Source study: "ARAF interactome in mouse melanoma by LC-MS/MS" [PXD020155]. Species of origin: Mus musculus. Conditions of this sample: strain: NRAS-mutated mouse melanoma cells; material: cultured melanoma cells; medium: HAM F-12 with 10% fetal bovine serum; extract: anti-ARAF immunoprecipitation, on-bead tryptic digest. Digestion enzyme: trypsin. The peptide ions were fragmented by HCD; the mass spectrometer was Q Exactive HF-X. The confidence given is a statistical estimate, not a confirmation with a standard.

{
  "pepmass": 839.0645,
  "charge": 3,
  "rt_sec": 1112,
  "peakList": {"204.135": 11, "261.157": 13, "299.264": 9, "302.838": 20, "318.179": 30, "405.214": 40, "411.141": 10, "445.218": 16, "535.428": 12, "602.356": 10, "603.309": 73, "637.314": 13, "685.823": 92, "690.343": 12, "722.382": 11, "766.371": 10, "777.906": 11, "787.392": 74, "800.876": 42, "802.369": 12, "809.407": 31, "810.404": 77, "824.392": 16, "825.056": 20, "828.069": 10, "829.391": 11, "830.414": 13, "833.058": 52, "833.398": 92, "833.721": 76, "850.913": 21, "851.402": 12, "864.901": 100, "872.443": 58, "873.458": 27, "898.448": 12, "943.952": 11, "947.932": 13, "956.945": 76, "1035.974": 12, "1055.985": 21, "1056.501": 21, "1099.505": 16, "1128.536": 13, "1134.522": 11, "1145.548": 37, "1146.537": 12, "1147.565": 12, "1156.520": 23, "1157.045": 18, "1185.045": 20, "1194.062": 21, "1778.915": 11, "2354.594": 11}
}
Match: RSSNPPARSQSSDTEQPSPTSGGGK [probable, 90%]
Mods: none
Precursor error: +0.9 ppm
Share of listed intensity explained: 58%
Cleavages seen: 11 of 24
Source protein: Eukaryotic translation initiation factor 4B (Eif4b, Q8BGD9)
Position in protein: 487-511
Organism: Mus musculus
Assignments: 204.135 = y2; 261.157 = y3; 318.179 = y4; 405.214 = y5; 445.218 = b4; 603.309 = y7; 685.823 = b13 2+; 690.343 = y8; 787.392 = y9; 800.876 = b15 2+; 833.058 = prec-H2O 3+; 833.398 = prec-NH3 3+; 864.901 = b16 2+; 947.932 = b18-H2O 2+; 956.945 = b18 2+; 1035.974 = y21 2+; 1055.985 = b20 2+; 1099.505 = b21 2+; 1128.536 = y12-NH3; 1145.548 = y12; 1156.520 = b23 2+; 1185.045 = b24 2+